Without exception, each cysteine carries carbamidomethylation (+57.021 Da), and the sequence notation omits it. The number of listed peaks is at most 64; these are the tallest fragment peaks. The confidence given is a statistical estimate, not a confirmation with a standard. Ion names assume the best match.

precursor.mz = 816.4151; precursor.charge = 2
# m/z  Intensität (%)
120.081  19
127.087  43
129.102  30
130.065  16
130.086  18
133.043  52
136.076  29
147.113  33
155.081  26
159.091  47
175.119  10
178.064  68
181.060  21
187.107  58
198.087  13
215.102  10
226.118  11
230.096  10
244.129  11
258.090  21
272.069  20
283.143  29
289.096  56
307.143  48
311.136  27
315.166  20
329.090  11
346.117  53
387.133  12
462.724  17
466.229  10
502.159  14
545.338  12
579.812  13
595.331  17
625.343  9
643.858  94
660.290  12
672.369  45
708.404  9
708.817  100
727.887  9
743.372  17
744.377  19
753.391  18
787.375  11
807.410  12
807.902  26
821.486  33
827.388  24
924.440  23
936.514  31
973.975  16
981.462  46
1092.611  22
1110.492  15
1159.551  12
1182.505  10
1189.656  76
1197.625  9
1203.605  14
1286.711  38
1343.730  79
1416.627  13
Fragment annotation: 147.113 -> y1 +K, 545.338 -> y4 +RLE, 708.404 -> y5 +Y, 821.486 -> y6 +L, 936.514 -> y7 +D, 1092.611 -> y9 +GV, 1189.656 -> y10 +P, 595.331 -> y10(2+), 1286.711 -> y11 +P, 643.858 -> y11(2+), 1343.730 -> y12 +G, 672.369 -> y12(2+), 289.096 -> b2 +CQ, 346.117 -> b3 +G, 129.102 -> y1-H2O, 130.086 -> y1-NH3, 727.887 -> y13-NH3(2+), 272.069 -> b2-NH3, 329.090 -> b3-NH3, 133.043 -> a1, 807.410 -> precursor-H2O(2+), 807.902 -> precursor-NH3(2+), 127.087 -> int. GP-CO, 155.081 -> int. GP, 187.107 -> int. VD-CO, 215.102 -> int. VD, 466.229 -> int. PPGVD, 136.076 -> immonium Y
What it could be:
1. CQGPPGVDLYRLEK [99%]
PTMs: only the fixed ones | Elemental formula: C71H114N20O22S | Protein match: Platelet glycoprotein VI (GP6, Q9HCN6) | Position in protein: 48-61 | Species: Homo sapiens | Neutral mass: 1630.816 Da

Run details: This sample is of Homo sapiens origin. Recorded for this sample: material: urine; clinical group: healthy; extract: protein fraction (ultrafiltration retentate, digested); fraction: fraction 6; method: LC-MS/MS, Q Exactive. These are HCD spectra.